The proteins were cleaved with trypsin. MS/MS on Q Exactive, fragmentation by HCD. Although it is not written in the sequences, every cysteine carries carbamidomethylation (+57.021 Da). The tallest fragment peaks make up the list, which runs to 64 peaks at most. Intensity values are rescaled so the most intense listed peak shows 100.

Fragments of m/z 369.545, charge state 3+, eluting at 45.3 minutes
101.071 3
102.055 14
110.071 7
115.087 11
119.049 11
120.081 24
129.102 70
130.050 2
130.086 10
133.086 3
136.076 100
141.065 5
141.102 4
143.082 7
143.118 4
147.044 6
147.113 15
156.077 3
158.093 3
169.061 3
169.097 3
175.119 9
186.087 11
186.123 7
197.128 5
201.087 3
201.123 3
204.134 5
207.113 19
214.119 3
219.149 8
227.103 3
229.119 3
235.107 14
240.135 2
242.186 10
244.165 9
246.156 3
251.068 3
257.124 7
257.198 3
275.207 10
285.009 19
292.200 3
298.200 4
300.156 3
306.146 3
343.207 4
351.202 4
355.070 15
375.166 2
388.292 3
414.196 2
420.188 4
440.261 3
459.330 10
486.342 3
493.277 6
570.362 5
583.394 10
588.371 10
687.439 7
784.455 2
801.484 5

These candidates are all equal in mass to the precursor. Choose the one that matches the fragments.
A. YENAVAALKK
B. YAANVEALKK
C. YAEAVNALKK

Choice B, YAANVEALKK.

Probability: 0.99
Peak annotations:
m/z 147.113: y1+
m/z 275.207: y2+
m/z 388.292: y3+
m/z 459.330: y4+
m/z 588.371: y5+
m/z 687.439: y6+
m/z 801.484: y7+
m/z 235.107: b2+
m/z 306.146: b3+
m/z 420.188: b4+
m/z 129.102: y1-H2O+
m/z 130.086: y1-NH3+
m/z 257.198: y2-H2O+
m/z 570.362: y5-H2O+
m/z 784.455: y7-NH3+
m/z 207.113: a2+
m/z 257.124: internal AAN
m/z 300.156: internal VEA
m/z 414.196: internal ANVE
m/z 102.055: imm. E
m/z 136.076: imm. Y